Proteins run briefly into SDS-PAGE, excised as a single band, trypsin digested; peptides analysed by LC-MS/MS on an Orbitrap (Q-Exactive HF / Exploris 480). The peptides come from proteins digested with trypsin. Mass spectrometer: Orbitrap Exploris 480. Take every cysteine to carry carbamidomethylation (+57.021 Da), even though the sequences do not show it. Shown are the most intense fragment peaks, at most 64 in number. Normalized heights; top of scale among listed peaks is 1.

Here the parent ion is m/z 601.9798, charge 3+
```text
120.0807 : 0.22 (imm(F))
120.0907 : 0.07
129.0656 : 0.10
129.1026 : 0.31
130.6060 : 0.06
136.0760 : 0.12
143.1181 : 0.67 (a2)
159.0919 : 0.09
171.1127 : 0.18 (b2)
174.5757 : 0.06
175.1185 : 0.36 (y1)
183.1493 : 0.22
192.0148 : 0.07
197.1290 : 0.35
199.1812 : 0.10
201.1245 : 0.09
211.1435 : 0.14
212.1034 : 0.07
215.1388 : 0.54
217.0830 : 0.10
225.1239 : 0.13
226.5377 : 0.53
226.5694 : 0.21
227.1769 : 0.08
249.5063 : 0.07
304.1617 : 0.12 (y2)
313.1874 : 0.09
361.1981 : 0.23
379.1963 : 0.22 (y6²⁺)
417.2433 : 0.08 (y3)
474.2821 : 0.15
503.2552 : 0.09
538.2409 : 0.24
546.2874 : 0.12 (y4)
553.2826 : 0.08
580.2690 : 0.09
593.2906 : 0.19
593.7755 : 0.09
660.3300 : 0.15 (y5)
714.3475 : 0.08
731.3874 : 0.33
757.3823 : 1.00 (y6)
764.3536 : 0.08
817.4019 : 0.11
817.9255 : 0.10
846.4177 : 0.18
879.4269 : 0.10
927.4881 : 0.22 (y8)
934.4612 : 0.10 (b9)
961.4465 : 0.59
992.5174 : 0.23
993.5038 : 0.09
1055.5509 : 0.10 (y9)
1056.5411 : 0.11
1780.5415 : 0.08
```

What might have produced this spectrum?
{"GLSESFKQGLPNELER": "99%"}

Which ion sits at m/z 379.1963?
m/z 379.1963 represents y6²⁺, namely the last 6 residues (PNELER), charge 2+.

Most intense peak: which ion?
The peak at m/z 757.3823 belongs to y6, i.e. the last 6 residues (PNELER), charge 1+.